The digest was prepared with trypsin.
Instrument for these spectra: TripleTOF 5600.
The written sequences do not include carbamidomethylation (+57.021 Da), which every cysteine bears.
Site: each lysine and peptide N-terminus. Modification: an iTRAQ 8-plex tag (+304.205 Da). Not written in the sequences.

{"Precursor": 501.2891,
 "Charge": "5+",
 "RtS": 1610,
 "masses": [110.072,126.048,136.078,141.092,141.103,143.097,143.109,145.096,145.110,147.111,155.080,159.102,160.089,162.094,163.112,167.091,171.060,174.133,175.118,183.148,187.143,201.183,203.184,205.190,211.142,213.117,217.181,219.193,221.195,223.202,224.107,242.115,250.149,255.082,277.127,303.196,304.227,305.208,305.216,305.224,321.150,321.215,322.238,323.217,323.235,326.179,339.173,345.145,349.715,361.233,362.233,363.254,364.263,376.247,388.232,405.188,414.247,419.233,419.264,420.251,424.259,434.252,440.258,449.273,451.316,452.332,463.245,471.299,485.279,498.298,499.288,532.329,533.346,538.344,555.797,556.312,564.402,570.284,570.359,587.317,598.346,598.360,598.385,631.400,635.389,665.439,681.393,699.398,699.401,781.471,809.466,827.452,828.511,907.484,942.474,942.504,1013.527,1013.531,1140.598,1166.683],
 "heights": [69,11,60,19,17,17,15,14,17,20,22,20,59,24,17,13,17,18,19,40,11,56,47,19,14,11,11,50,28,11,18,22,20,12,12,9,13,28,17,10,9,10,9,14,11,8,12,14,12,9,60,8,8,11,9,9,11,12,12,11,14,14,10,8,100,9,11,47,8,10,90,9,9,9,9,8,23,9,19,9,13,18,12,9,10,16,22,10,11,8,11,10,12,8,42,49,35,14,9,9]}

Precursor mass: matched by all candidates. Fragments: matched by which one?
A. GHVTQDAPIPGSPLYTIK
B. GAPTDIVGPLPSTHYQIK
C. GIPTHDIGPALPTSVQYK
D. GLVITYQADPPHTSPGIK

Option A.

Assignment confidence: 99%
Peak identities: {"451.316": "y_1", "564.402": "y_2", "665.439": "y_3", "828.511": "y_4", "471.299": "y_5^2", "362.233": "b_1", "499.288": "b_2", "250.149": "b_2^2", "598.360": "b_3", "699.401": "b_4", "827.452": "b_5", "942.504": "b_6", "1013.531": "b_7", "555.797": "b_8^2", "681.393": "b_4-H2O", "809.466": "b_5-H2O", "463.245": "b_6-NH3^2", "570.359": "a_3", "242.115": "internal PGS", "110.072": "Imm-H", "136.078": "Imm-Y"}